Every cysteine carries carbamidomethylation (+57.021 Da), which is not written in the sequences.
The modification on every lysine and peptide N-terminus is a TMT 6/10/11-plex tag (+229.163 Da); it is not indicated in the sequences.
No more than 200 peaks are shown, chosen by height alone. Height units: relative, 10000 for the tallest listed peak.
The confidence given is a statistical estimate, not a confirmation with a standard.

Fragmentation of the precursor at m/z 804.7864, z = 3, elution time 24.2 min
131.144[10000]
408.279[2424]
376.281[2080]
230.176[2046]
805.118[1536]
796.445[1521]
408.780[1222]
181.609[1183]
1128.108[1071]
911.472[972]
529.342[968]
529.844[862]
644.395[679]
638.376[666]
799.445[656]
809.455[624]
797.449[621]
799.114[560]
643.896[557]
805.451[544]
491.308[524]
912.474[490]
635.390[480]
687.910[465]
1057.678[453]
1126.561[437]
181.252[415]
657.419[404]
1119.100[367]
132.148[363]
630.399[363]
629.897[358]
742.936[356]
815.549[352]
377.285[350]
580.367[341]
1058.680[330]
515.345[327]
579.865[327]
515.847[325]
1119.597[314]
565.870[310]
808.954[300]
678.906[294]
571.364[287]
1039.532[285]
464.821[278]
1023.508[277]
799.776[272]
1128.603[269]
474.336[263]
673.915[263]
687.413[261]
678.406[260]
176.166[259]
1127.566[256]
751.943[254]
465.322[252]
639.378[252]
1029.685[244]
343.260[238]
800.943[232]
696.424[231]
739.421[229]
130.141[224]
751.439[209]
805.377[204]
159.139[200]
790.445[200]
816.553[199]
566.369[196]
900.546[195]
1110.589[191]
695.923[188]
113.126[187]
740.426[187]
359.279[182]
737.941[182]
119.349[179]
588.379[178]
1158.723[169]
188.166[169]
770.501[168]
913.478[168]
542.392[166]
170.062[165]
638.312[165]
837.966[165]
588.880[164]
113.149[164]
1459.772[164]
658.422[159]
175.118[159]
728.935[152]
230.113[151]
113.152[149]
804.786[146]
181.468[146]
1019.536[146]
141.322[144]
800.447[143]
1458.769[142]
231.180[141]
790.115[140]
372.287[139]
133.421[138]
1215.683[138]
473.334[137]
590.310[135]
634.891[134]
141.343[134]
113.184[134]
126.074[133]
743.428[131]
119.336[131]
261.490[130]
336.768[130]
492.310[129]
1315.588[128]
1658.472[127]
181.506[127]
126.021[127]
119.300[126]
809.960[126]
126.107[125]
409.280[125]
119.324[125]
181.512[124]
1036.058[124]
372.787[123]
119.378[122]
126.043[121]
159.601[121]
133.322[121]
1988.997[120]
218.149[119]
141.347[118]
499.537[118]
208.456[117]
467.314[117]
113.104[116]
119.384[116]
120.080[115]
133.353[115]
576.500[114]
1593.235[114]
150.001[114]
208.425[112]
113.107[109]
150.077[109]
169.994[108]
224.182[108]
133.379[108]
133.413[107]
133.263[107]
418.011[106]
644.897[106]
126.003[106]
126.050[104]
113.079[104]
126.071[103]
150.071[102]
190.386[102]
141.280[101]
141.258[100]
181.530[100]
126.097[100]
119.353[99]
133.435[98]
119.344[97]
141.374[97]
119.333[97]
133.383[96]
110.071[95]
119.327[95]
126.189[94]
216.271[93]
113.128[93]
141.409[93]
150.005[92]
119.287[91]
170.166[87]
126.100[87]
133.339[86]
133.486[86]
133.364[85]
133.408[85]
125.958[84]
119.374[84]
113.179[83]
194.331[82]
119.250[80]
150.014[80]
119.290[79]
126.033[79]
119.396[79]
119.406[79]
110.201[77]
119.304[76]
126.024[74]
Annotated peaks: y1 376.281, y2 491.308, y3 638.376, y4 739.421, y5 796.445, y6 911.472, y7 1039.532, y8 1126.561, b1 343.260, b3 815.549, b3++ 408.279, b4++ 464.821, b5 1057.678, b5++ 529.342, b6 1158.723, b6++ 579.865, b7++ 643.896, b8++ 687.413, b9++ 751.439, b10++ 808.954, b7-H2O++ 634.891, b7-NH3++ 635.390, b8-H2O++ 678.406, b8-NH3++ 678.906, b9-NH3++ 742.936, a5 1029.685, prec-NH3+++ 799.114, prec+++ 804.786, int. TQ 230.113, immonium F 120.080, reporter 130.141, reporter 131.144, reporter isotope 132.148, y1 isotope 377.285, b3++ isotope 408.780, b3++ 2nd isotope 409.280, b4++ isotope 465.322, y2 isotope 492.310, b5++ isotope 529.844, b6++ isotope 580.367, y3 isotope 639.378, b7++ isotope 644.395, b7++ 2nd isotope 644.897, y4 isotope 740.426, b9++ isotope 751.943, y5 isotope 797.449, prec-NH3+++ isotope 799.445, prec-NH3+++ 2nd isotope 799.776, b3 isotope 816.553, y6 isotope 912.474, y6 2nd isotope 913.478, b5 isotope 1058.680, y8 isotope 1127.566
First choice: LKDLETQSQDGTFDK
Estimated confidence: firm, 99%
PTMs: only the fixed ones
Error: +9.2 ppm
Intensity explained: 55%
Bond coverage: 13 of 14
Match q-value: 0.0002
Species: Escherichia coli
Precursor neutral mass: 2411.337 Da
Residues the ladder does not order: K2-D3

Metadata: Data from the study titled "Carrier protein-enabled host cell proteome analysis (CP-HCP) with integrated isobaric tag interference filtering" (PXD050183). Sample from Escherichia coli. Conditions of this sample: strain: DH5-alpha; material: cell lysate digest; medium: LB broth. Protease used: trypsin. The instrument was Orbitrap Fusion, and the fragmentation method was HCD.